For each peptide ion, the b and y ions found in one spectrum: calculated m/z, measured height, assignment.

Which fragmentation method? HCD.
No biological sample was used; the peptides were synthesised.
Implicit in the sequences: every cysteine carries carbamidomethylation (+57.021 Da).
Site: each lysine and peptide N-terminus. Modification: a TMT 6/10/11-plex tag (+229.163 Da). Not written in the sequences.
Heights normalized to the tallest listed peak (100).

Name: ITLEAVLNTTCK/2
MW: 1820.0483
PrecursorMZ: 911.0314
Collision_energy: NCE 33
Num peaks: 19
343.254 100 b1
376.276 48 y1
444.302 59 b2
536.306 29 y2
557.386 45 b3
637.354 32 y3
686.429 92 b4
738.402 26 y4
757.466 93 b5
852.445 63 y5
856.534 97 b6
965.529 89 y6
969.618 42 b7
1064.597 46 y7
1083.661 15 b8
1135.634 49 y8
1264.677 35 y9
1377.761 22 y10
1478.809 70 y11

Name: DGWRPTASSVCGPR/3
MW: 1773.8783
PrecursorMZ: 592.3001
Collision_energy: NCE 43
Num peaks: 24
175.119 100 y1
272.172 20 y2
294.650 8 y5++
329.193 25 y3
345.197 53 b1
372.703 25 b4++
402.219 49 b2
421.230 5 b5++
471.753 7 b6++
489.224 25 y4
507.272 6 b7++
550.788 13 b8++
588.292 60 y5
594.304 62 b9++
643.838 14 b10++
675.324 17 y6
715.852 48 y13++
723.854 7 b11++
752.364 10 b12++
762.356 36 y7
833.393 36 y8
934.441 25 y9
1031.494 60 y10
1187.595 6 y11

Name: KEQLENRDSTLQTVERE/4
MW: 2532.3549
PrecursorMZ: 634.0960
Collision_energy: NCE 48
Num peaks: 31
148.060 26 y1
294.218 19 b1++
304.162 85 y2
358.739 54 b2++
422.768 100 b3++
433.204 23 y3
452.938 6 b7+++
479.310 36 b4++
488.259 5 y8++
491.280 14 b8+++
520.291 5 b9+++
532.273 24 y4
543.832 49 b5++
553.974 11 b10+++
587.428 8 b1
589.288 5 y10++
591.668 7 b11+++
600.853 28 b6++
633.320 32 y5
716.471 6 b2
724.360 4 y12++
736.417 5 b8++
761.379 23 y6
830.457 6 b10++
844.529 9 b3
874.463 20 y7
886.999 4 b11++
909.453 4 y15++
975.511 7 y8
1062.543 12 y9
1177.570 8 y10

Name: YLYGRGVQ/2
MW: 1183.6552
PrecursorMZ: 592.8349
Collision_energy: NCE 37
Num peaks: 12
147.076 76 y1
246.145 15 y2
393.234 82 b1
441.755 59 b5++
470.266 31 b6++
506.318 100 b2
516.289 19 y5
519.800 37 b7++
669.381 42 b3
679.352 38 y6
726.402 27 b4
792.436 74 y7

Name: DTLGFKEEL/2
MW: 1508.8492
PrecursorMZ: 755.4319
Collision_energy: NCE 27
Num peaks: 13
345.197 39 b1
446.245 11 b2
559.329 22 b3
560.842 23 b6++
616.350 7 b4
625.363 53 b7++
689.885 100 b8++
747.445 12 y4
763.419 11 b5
894.513 7 y5
951.535 27 y6
1064.619 9 y7
1165.667 24 y8

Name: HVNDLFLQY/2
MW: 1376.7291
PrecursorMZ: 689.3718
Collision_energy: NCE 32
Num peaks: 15
182.081 6 y1
310.140 10 y2
348.187 100 b4++
367.229 11 b1
404.729 56 b5++
423.224 2 y3
466.298 11 b2
478.264 15 b6++
534.806 1 b7++
580.340 4 b3
695.367 50 b4
808.451 48 b5
955.520 45 b6
1068.604 15 b7
1196.662 1 b8

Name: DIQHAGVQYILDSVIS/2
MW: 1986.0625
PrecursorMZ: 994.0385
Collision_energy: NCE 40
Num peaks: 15
110.071 8 Imm-H
219.134 2 y2
345.197 9 b1
458.281 8 b2
539.796 100 b8++
586.340 32 b3
621.327 40 b9++
677.869 6 b10++
723.399 19 b4
734.411 1 b11++
791.925 1 b12++
794.436 10 b5
851.457 9 b6
950.526 8 b7
1078.584 4 b8

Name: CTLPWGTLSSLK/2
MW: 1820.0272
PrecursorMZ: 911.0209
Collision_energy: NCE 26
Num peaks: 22
376.276 22 y1
390.201 15 b1
489.360 6 y2
491.249 19 b2
576.392 5 y3
604.333 100 b3
609.358 4 y9++
663.424 11 y4
665.900 2 y10++
701.385 3 b4
776.508 6 y5
887.465 10 b5
934.577 16 y7
944.486 4 b6
1045.534 5 b7
1120.656 5 y8
1158.618 6 b8
1217.709 94 y9
1245.650 5 b9
1330.793 8 y10
1431.841 9 y11
1445.766 9 b11

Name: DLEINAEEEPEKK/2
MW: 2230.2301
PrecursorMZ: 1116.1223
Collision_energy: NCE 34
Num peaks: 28
345.197 60 b1
376.276 28 y1
458.281 26 b2
587.324 100 b3
609.361 6 y6++
673.882 4 y7++
700.408 48 b4
709.401 8 y8++
733.534 34 y2
766.422 8 y9++
814.451 42 b5
822.964 13 y10++
862.576 4 y3
885.488 25 b6
887.485 6 y11++
928.488 15 b12++
944.027 32 y12++
959.629 99 y4
1014.531 22 b7
1088.672 24 y5
1143.573 20 b8
1217.714 15 y6
1272.616 32 b9
1346.757 11 y7
1417.794 11 y8
1498.711 4 b11
1531.837 12 y9
1644.921 6 y10

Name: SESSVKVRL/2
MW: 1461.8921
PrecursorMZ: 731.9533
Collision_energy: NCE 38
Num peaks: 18
288.203 15 y2
317.202 40 b1
387.271 12 y3
422.303 6 y5++
446.245 54 b2
509.335 31 y7++
533.277 15 b3
538.821 25 b6++
588.355 29 b7++
620.309 17 b4
666.406 100 b8++
719.377 16 b5
744.529 12 y4
843.598 10 y5
930.630 14 y6
1017.662 47 y7
1076.635 12 b6
1146.704 22 y8

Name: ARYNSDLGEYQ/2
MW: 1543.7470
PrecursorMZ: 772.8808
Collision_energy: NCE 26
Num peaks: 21
147.076 30 y1
301.207 2 b1
310.140 37 y2
457.308 2 b2
468.740 58 b6++
496.204 3 y4
525.282 9 b7++
553.793 7 b8++
609.288 10 y5
618.315 100 b9++
620.372 2 b3
699.846 91 b10++
734.415 3 b4
811.347 1 y7
821.447 2 b5
936.474 26 b6
1049.558 10 b7
1106.579 8 b8
1235.622 43 b9
1244.554 2 y10
1398.685 19 b10

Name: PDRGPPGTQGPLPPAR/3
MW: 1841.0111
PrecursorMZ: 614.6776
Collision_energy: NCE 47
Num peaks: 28
172.108 5 y3++
175.119 100 y1
220.634 4 y4++
246.156 5 y2
299.679 10 b3++
328.190 5 b4++
343.209 24 y3
376.716 6 b5++
425.243 3 b6++
440.262 65 y4
442.250 46 b2
453.753 7 b7++
504.277 9 b8++
553.346 19 y5
568.307 18 b9++
596.817 20 b10++
598.351 9 b3
645.344 2 b11++
650.398 12 y6
655.372 2 b4
707.420 16 y7
835.478 5 y8
993.548 5 y10
1090.600 9 y11
1135.606 2 b9
1187.653 3 y12
1192.627 4 b10
1244.675 3 y13

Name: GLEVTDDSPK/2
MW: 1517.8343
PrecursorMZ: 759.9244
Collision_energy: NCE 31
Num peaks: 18
287.192 7 b1
376.276 14 y1
400.276 12 b2
473.328 30 y2
529.318 30 b3
560.361 94 y3
628.387 22 b4
675.387 37 y4
729.434 9 b5
790.414 12 y5
844.461 44 b6
891.462 24 y6
959.488 100 b7
990.531 15 y7
1046.520 18 b8
1119.573 10 y8
1143.573 1 b9
1232.657 4 y9